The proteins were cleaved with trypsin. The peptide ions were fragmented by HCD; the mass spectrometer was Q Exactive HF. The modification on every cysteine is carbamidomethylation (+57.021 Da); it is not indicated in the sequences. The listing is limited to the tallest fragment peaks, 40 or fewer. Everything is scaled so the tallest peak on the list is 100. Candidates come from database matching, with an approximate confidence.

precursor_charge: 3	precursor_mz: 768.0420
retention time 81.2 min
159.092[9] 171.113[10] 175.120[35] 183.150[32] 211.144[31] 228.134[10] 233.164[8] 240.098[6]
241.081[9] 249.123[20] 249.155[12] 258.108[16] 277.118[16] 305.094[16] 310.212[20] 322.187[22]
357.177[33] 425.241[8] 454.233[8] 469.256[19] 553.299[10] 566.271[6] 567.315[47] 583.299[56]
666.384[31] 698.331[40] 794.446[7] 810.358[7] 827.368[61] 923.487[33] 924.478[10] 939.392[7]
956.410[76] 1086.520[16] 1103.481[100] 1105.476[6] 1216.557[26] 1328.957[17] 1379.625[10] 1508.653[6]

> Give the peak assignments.
1103.481 = y8, 956.410 = y7, 827.368 = y6, 583.299 = y4, 567.315 = b6, 698.331 = y5, 175.120 = y1, 923.487 = b9, 357.177 = b4, 183.150 = int. PI-CO, 211.144 = int. PI, 666.384 = b7, 1216.557 = y9, 322.187 = y2, 310.212 = int. PIV, 249.123 = int. FE-CO, 469.256 = y3, 258.108 = int. QE, 277.118 = int. FE, 228.134 = int. VQ, 171.113 = b2, 1379.625 = y10, 454.233 = b5, 425.241 = int. DPIV, 794.446 = b8, 939.392 = y7-NH3, 240.098 = int. QE-H2O, 566.271 = y4-NH3, 1508.653 = y11

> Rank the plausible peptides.
LGADPIVQEYLFEEDNFFR (prob. 0.99)

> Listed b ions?
b2, b4, b5, b6, b7, b8 and b9.

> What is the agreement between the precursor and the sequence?
The calculated m/z equals 768.0391; accordingly, the error equals +3.8 ppm.

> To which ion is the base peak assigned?
The ion y8 accounts for m/z 1103.481: the last 8 residues (FEEDNFFR), charge 1+.